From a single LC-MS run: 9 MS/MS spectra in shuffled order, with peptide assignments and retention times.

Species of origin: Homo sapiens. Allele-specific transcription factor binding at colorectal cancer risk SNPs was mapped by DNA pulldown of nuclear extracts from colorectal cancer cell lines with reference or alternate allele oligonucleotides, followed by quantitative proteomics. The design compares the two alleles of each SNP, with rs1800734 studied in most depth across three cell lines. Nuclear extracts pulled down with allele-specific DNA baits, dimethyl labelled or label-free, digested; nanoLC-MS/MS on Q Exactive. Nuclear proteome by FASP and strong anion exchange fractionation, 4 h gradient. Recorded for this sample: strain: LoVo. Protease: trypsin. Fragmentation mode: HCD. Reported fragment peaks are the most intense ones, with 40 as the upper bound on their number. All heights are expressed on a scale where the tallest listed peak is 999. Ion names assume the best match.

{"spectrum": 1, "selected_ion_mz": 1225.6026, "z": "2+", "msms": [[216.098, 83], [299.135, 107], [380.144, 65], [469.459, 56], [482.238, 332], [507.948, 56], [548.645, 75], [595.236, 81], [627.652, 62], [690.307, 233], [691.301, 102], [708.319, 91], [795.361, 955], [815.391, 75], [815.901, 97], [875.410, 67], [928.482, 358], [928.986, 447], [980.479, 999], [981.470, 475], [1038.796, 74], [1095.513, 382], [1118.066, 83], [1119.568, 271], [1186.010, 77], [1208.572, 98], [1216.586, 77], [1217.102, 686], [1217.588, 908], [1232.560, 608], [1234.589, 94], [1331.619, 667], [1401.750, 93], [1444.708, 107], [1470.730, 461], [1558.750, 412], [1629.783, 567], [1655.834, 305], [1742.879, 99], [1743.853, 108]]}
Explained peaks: b2 at 216.098, b3-18 at 299.135, internal TYD at 380.144, y4 at 482.238, b5 at 595.236, b6-18 at 690.307, b6-17 at 691.301, b6 at 708.319, y7 at 795.361, y15(2+) at 815.391, b8-17 at 875.410, y17(2+) at 928.482, y17(2+)+i at 928.986, y9 at 980.479, y10 at 1095.513, y20(2+) at 1118.066, b10 at 1119.568, parent-18(2+) at 1216.586, parent-17(2+) at 1217.102, y11 at 1232.560, y12 at 1331.619, y13 at 1444.708, b13 at 1470.730, y14 at 1558.750, y15 at 1629.783, b15 at 1655.834, y16 at 1742.879
Interpretation: NTTYDLIANIVHDGKPSEGSYR
Reliability: near certain
Other contenders: nothing close
Eluted at 141.9 min

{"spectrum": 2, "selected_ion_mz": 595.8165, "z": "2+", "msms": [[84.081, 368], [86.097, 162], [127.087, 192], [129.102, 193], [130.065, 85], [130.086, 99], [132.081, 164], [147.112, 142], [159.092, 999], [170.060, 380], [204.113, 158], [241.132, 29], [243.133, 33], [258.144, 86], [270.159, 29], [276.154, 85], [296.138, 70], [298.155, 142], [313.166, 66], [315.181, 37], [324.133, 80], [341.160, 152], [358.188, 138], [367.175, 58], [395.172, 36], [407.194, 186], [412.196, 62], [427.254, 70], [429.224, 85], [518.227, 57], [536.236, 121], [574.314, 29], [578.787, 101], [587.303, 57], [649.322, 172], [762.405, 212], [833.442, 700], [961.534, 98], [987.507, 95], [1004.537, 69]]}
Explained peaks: immonium K-17 at 84.081, immonium L/I at 86.097, y1-18 at 129.102, y1-17 at 130.086, y1 at 147.112, immonium W at 159.092, internal IE at 243.133, y2-18 at 258.144, y2 at 276.154, b2-17 at 341.160, b2 at 358.188, y3 at 407.194, b3-17 at 412.196, internal ALIE at 427.254, b3 at 429.224, y4-18 at 518.227, y4 at 536.236, parent-17(2+) at 587.303, y5 at 649.322, y6 at 762.405, y7 at 833.442, y8 at 961.534
Interpretation: [Carbamyl]-WKALIEMEK
Reliability: very likely
Other contenders: nothing close
Eluted at 106.3 min

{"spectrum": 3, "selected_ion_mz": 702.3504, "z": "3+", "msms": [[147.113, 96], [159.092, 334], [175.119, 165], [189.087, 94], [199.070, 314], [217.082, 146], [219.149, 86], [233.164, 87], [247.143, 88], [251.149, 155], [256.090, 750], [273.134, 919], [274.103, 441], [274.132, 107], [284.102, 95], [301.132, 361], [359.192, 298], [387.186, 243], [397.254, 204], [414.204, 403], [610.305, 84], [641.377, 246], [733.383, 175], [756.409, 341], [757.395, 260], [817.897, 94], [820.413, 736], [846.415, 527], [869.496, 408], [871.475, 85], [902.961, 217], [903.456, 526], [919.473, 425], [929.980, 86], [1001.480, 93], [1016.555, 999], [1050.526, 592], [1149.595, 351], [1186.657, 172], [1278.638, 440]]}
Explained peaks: immonium W at 159.092, y1 at 175.119, internal ST at 189.087, a2 at 273.134, b2-17 at 284.102, b2 at 301.132, y6 at 733.383, y14(2+) at 817.897, y7 at 820.413, y15(2+) at 846.415, y16(2+) at 902.961, y8 at 919.473, y9 at 1050.526, y10 at 1149.595, y11 at 1278.638
Interpretation: NWLGNEIEVMVSTEEAKR
Reliability: near certain
Other contenders: nothing close
Eluted at 197.7 min

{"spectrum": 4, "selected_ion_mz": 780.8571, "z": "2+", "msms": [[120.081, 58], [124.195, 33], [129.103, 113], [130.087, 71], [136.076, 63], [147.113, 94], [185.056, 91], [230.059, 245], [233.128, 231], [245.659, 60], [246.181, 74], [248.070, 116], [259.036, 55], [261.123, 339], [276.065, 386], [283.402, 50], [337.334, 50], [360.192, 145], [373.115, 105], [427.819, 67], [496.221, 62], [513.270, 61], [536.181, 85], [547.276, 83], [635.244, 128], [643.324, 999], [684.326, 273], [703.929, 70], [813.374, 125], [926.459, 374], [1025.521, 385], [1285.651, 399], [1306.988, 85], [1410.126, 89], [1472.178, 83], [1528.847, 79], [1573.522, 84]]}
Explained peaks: y1-18 at 129.103, y1-17 at 130.087, immonium Y at 136.076, y1 at 147.113, internal PY-28 at 233.128, y2 at 246.181, a2 at 248.070, internal PY at 261.123, b2 at 276.065, internal PYV at 360.192, b3 at 373.115, y9(2+) at 513.270, b4 at 536.181, y5 at 547.276, b5 at 635.244, y11(2+) at 643.324, y6 at 684.326, y7 at 813.374, y8 at 926.459, y9 at 1025.521, y11 at 1285.651
Interpretation: C[Carbamidomethyl]DPYVLEHGDEVK
Reliability: near certain
Other contenders: nothing close
Eluted at 40.6 min

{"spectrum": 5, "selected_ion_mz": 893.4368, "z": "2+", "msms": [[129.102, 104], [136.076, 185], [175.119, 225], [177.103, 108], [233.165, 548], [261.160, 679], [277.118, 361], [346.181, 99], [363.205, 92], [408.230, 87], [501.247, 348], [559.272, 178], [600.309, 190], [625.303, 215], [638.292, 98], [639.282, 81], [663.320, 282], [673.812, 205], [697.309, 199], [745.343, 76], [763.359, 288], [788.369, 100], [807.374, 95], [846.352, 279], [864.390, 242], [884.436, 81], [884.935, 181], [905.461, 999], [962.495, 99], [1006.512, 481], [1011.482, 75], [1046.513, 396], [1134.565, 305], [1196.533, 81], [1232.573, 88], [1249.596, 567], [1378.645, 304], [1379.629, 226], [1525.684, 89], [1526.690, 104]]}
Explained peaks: immonium Y at 136.076, y1 at 175.119, a2 at 233.165, b2 at 261.160, internal FE at 277.118, b3 at 408.230, y3 at 501.247, y9-17(2+) at 559.272, y4 at 600.309, y10(2+) at 625.303, y12(2+) at 763.359, b7-17 at 864.390, parent-18(2+) at 884.436, y7 at 905.461, y8 at 1006.512, y9 at 1134.565, y10-17 at 1232.573, y10 at 1249.596, y11 at 1378.645
Interpretation: FLFEN[Deamidated]QTPAHVYYR
Reliability: very likely
Other contenders: nothing close
Eluted at 112.3 min

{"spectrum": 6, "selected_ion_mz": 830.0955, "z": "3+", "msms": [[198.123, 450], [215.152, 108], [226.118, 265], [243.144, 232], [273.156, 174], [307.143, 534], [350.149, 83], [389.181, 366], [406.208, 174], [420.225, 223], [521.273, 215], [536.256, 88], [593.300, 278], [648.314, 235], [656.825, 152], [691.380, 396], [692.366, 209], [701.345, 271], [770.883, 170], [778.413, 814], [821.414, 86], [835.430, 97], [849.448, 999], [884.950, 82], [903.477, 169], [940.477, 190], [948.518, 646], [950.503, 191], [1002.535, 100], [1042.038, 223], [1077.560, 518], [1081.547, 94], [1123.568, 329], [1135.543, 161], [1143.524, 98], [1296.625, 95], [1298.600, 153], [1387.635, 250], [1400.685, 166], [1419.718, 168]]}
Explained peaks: a2 at 215.152, b2-17 at 226.118, b2 at 243.144, y2 at 307.143, internal YW at 350.149, b3-17 at 389.181, b3 at 406.208, y3 at 420.225, y4 at 521.273, b10-17(2+) at 648.314, b10(2+) at 656.825, y6 at 691.380, b12(2+) at 770.883, y7 at 778.413, y15(2+) at 835.430, y8 at 849.448, y17-17(2+) at 940.477, y9 at 948.518, y18(2+) at 1042.038, y10 at 1077.560, y19(2+) at 1123.568, y13 at 1419.718
Interpretation: [Carbamyl]-KAYWQVHLDQVEVASGLTLC[Carbamidomethyl]K
Reliability: near certain
Other contenders: nothing close
Eluted at 174.8 min

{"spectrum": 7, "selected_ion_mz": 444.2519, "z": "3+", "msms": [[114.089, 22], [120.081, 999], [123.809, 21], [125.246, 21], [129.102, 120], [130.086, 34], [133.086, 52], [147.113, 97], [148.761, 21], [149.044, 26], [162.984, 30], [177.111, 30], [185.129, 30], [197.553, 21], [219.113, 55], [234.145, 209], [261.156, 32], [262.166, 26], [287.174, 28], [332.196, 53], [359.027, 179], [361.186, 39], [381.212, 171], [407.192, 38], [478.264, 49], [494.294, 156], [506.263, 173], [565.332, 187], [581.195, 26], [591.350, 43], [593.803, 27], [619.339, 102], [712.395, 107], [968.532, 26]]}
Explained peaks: immonium F at 120.081, y1-18 at 129.102, y1-17 at 130.086, y1 at 147.113, internal AL at 185.129, internal FA at 219.113, y2 at 234.145, internal LFA at 332.196, y3 at 381.212, b3 at 407.192, a4 at 478.264, y4 at 494.294, b4 at 506.263, y5 at 565.332, a5 at 591.350, b5 at 619.339, y6 at 712.395
Interpretation: KYDVLFALFSK
Reliability: near certain
Other contenders: nothing close
Eluted at 174.0 min

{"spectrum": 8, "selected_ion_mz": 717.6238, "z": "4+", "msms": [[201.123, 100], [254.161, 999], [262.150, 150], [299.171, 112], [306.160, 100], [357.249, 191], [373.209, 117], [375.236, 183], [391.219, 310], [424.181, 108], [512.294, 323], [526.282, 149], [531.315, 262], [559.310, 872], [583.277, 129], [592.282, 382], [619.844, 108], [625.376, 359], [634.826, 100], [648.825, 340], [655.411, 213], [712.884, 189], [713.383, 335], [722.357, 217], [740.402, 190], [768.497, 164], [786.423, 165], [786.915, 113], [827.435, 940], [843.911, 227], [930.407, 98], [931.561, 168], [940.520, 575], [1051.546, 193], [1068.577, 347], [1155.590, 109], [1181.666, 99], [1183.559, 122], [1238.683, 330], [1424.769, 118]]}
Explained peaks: internal IS at 201.123, b2 at 254.161, y2 at 262.150, internal GLQ at 299.171, b3-18 at 373.209, y3 at 375.236, b3 at 391.219, internal PGPGD at 424.181, y4 at 512.294, y9-17(2+) at 526.282, a5 at 531.315, b5 at 559.310, b12-18(2+) at 583.277, b12(2+) at 592.282, y11(2+) at 619.844, y5 at 625.376, b13(2+) at 648.825, y12(2+) at 712.884, b7 at 713.383, b14(2+) at 722.357, y6 at 740.402, y13(2+) at 786.423, y7 at 827.435, b16(2+) at 843.911, y8 at 940.520, y9-17 at 1051.546, y9 at 1068.577, y10 at 1181.666, b12 at 1183.559, y11 at 1238.683, y12 at 1424.769
Interpretation: RPHPAPGPGDSNIFWGLQISDIHLSR
Reliability: near certain
Other contenders: nothing close
Eluted at 160.7 min

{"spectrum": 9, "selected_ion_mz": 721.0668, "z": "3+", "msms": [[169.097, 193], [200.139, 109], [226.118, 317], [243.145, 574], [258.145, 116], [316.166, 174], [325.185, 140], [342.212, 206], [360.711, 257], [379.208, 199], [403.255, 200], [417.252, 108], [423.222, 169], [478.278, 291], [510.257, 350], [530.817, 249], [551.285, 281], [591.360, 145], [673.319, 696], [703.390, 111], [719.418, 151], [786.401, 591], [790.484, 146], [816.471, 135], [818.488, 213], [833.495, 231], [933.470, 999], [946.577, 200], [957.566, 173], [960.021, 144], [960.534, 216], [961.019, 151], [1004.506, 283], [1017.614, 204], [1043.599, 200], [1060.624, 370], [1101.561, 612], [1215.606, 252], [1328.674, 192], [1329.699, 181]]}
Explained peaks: internal PA at 169.097, b2-17 at 226.118, b2 at 243.145, y2-18 at 258.145, internal PAF at 316.166, b3-17 at 325.185, b3 at 342.212, b6(2+) at 360.711, internal LQH at 379.208, b7(2+) at 417.252, y3 at 423.222, internal VLQH at 478.278, y4 at 510.257, b9(2+) at 530.817, y9(2+) at 551.285, y5 at 673.319, b6-17 at 703.390, y6 at 786.401, b7-17 at 816.471, b7 at 833.495, y7 at 933.470, b8 at 946.577, y16(2+) at 960.021, y8 at 1004.506, b9-17 at 1043.599, b9 at 1060.624, y9 at 1101.561, y10 at 1215.606, y11 at 1328.674
Interpretation: [Carbamyl]-AKVLQHILNPAFLYSFEK
Reliability: near certain
Other contenders: nothing close
Eluted at 207.7 min